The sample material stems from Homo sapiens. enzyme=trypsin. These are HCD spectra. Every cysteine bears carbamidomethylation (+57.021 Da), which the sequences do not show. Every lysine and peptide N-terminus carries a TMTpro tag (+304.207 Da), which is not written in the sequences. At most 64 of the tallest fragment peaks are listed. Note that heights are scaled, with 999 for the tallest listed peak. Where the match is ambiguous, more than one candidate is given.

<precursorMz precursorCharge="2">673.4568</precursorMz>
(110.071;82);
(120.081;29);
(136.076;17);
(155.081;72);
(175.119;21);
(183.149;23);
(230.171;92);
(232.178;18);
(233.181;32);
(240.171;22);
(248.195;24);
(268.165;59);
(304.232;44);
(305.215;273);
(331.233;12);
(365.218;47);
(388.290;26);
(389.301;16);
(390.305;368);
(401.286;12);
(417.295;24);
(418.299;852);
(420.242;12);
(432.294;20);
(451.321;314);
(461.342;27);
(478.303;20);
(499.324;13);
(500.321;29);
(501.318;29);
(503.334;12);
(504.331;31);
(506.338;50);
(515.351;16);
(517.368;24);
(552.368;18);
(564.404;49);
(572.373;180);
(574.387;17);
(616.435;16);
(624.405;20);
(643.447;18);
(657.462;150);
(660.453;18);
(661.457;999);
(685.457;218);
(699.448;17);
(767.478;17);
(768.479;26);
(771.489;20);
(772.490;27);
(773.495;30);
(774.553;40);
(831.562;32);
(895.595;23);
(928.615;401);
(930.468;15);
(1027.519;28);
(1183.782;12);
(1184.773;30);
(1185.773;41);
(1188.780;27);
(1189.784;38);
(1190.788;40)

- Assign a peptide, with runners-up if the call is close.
  LPGIPIK
Certainty: probable

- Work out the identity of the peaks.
  y3+ 661.457 | b1+ 418.299 | y6+ 928.615 | a1+ 390.305 | y1+ 451.321 | intact tag 305.215 | b4+ 685.457 | b3+ 572.373 | a4+ 657.462 | internal PG 155.081 | internal PGI 268.165 | y2+ 564.404 | internal PGIP 365.218 | y5+ 831.562 | b6+ 895.595 | internal PGIPI 478.303 | y3-H2O+ 643.447 | b2+ 515.351